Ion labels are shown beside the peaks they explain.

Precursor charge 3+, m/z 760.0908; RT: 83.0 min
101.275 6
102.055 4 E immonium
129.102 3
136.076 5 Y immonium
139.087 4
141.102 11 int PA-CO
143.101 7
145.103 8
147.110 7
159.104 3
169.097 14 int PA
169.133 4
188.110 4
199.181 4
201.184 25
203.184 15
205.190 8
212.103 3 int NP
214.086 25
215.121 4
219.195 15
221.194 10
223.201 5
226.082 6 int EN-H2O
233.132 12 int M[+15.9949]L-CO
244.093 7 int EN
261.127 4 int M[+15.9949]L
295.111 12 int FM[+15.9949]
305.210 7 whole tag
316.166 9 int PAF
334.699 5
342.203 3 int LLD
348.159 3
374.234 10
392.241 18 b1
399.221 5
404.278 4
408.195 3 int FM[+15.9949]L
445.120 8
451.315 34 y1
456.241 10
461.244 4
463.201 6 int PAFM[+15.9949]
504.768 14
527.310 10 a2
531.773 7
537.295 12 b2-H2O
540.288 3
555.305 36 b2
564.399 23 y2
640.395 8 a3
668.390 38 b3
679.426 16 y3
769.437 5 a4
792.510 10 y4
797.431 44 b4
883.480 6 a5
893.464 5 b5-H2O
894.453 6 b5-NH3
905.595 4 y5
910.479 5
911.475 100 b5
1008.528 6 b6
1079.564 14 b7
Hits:
1. [+304.2054]-SYLENPAFM[+15.9949]LLDLK[+304.2054], firm, 99%
Calculated mass: 2277.2540 Da
Precursor error: -1.5 ppm
Intensity explained: 68%
Bond coverage: 12 of 13
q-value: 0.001
Protein match: Dihydrolipoamide acetyltransferase component of pyruvate dehydrogenase complex (Dbt, F7EMY8)
Position in protein: 469-482
Order not fixed by the main ion series: F8-M9

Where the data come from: Sample from Rattus rattus. Proteolysis: trypsin. For these measurements the instrument was LTQ Orbitrap Velos and fragmentation was done by HCD.